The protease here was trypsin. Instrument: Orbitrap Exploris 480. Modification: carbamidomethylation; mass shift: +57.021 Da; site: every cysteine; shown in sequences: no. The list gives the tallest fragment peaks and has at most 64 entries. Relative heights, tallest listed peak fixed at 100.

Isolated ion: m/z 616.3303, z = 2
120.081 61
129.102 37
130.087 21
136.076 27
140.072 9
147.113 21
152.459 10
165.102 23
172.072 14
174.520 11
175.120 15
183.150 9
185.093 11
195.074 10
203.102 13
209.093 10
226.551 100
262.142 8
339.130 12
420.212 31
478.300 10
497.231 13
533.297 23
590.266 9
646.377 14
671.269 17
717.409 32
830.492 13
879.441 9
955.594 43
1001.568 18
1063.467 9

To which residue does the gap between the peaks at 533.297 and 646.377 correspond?
Observed 113.080, residue mass 113.084, matched to leucine or isoleucine (L/I).

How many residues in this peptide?
It contains 12 residues.

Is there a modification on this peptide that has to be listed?
None.

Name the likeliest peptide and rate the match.
ETGNLALIASDK
Conf.: confident, 99%
Next best: none in contention

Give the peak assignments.
| m/z | ion |
|---|---|
| 129.10 | y(1)-H2O |
| 717.41 | y(7) |
| 420.21 | y(4) |
| 533.30 | y(5) |
| 147.11 | y(1) |
| 130.09 | y(1)-NH3 |
| 1001.57 | y(10) |
| 646.38 | y(6) |
| 830.49 | y(8) |
| 203.10 | a(2) |
| 497.23 | b(5)-H2O |
| 262.14 | y(2) |

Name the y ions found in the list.
y1, y2, y4, y5, y6, y7, y8 and y10.

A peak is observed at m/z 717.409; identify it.
m/z 717.409 is due to y(7), that is, the last 7 residues (ALIASDK), charge 1+.

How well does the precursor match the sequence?
Theory gives m/z 616.3301; the error is then +0.4 ppm.

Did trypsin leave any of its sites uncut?
No.